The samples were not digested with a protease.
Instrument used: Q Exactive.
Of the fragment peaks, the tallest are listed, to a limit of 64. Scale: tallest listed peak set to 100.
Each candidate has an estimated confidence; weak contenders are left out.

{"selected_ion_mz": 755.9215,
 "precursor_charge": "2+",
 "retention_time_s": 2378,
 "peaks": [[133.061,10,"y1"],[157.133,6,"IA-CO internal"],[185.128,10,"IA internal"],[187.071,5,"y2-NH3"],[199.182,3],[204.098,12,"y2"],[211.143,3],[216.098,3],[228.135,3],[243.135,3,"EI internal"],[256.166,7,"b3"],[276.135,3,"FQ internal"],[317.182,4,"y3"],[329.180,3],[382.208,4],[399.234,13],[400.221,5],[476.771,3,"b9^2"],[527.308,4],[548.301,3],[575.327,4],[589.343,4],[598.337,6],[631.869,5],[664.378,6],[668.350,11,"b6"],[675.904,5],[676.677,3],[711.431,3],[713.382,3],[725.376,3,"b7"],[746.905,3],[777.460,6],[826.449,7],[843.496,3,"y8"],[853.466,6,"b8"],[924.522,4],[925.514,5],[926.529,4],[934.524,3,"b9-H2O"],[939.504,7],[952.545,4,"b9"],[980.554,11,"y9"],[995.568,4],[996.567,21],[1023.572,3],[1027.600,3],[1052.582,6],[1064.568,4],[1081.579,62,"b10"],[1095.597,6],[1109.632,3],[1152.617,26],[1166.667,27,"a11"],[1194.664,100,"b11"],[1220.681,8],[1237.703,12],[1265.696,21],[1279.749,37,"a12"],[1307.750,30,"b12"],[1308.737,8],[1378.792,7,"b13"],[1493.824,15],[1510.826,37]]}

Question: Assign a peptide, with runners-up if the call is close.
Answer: {"VGVFQHGKVEIIAN": 0.99}

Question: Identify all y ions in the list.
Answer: y1, y2, y3, y8 and y9.

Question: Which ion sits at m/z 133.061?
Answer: The annotation at m/z 133.061 is y1, which stands for the last residue (N), charge 1+.

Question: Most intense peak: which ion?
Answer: It is b11 at m/z 1194.664: the first 11 residues (VGVFQHGKVEI), charge 1+.

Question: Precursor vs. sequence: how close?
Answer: The error is -1.3 ppm relative to the theoretical m/z of 755.9225.